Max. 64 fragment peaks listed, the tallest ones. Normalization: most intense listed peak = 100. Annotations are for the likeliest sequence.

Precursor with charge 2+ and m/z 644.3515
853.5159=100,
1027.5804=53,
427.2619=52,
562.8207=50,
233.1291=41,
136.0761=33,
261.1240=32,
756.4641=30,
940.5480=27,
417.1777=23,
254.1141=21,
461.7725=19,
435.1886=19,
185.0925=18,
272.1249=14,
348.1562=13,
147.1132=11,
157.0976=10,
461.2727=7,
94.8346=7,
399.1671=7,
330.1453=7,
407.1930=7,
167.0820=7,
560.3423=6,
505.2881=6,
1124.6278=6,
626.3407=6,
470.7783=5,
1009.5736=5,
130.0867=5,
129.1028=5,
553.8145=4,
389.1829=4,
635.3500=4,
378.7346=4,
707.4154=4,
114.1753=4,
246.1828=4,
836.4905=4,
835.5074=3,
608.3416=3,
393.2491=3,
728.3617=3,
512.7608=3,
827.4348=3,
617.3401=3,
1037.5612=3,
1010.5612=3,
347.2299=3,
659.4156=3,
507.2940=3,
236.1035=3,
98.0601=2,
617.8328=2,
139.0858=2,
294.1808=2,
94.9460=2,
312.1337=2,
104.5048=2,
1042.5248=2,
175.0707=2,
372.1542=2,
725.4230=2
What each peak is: y_1 at 147.1132; y_2 at 246.1828; y_3 at 347.2299; y_4 at 461.2727; y_5 at 560.3423; y_6 at 659.4156; y_7 at 756.4641; y_7²⁺ at 378.7346; y_8 at 853.5159; y_8²⁺ at 427.2619; y_9 at 940.5480; y_9²⁺ at 470.7783; y_10 at 1027.5804; y_11 at 1124.6278; y_11²⁺ at 562.8207; b_2 at 261.1240; b_3 at 348.1562; b_4 at 435.1886; b_7 at 728.3617; b_8 at 827.4348; b_10 at 1042.5248; y_1-H2O at 129.1028; y_1-NH3 at 130.0867; y_8-H2O at 835.5074; y_8-NH3 at 836.4905; y_9-H2O²⁺ at 461.7725; y_10-H2O at 1009.5736; y_10-NH3 at 1010.5612; y_10-H2O²⁺ at 505.2881; y_11-H2O²⁺ at 553.8145; b_3-H2O at 330.1453; b_4-H2O at 417.1777; a_2 at 233.1291; a_4 at 407.1930; p-H2O²⁺ at 635.3500; internal PS-CO at 157.0976; internal PS-H2O at 167.0820; internal SS at 175.0707; internal PS at 185.0925; internal PSS-H2O at 254.1141; internal PSS at 272.1249; internal PPV at 294.1808; internal PPVV at 393.2491; internal PPVVN at 507.2940; internal PPVVNT at 608.3416; immonium Y at 136.0761
Possible peptides:
  YPSSPPVVNTVK (99%)
Calculated monoisotopic mass: 1286.6871 Da; Precursor error: +1.1 ppm; Share of listed intensity explained: 92%; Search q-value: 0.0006; Species: Mus musculus; Specificity: one end was not made by the enzyme

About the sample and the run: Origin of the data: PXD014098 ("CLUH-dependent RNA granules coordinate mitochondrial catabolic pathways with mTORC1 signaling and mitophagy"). The sample analysed here came from Mus musculus. Experimental condition: material: primary hepatocytes; genotype: liver-specific Cluh knockout. Proteolytic enzyme: trypsin. Spectra were acquired by HCD fragmentation; the instrument was Q Exactive.